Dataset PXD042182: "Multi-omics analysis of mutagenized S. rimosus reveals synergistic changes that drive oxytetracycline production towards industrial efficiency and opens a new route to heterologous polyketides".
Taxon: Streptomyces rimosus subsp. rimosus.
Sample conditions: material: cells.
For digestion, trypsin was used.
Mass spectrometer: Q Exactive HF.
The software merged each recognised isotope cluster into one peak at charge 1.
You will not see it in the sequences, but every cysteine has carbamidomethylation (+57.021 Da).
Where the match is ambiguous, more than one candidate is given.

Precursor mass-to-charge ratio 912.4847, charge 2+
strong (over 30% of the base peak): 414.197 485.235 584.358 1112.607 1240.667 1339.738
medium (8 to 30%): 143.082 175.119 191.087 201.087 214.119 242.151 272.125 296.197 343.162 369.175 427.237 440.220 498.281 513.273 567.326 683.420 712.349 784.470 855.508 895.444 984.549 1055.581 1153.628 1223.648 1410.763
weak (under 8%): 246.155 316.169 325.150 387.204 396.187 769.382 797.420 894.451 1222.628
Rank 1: AAAEAAVQGAEATVPLQAR 99%
Modified residues: none; Molecular formula: C77H130N24O27; Monoisotopic mass: 1822.9537 Da; Cleavages seen: 15 of 18; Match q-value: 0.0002; From protein: PTS-dependent dihydroxyacetone kinase, ADP-binding subunit DhaL (dhaL, A0ABY3ZG24)
Fragment matches: 143.082 is b2; 175.119 is y1; 201.087 is internal AE; 214.119 is b3; 242.151 is internal LQ; 246.155 is y2; 272.125 is internal AAE; 325.150 is b4-H2O; 343.162 is b4; 396.187 is b5-H2O; 414.197 is b5; 485.235 is b6; 567.326 is y5-NH3; 584.358 is y5; 683.420 is y6; 769.382 is b9; 784.470 is y7; 797.420 is y16-NH3 2+; 855.508 is y8; 984.549 is y9; 1055.581 is y10; 1112.607 is y11; 1222.628 is b14-H2O; 1223.648 is y12-NH3; 1240.667 is y12; 1339.738 is y13; 1410.763 is y14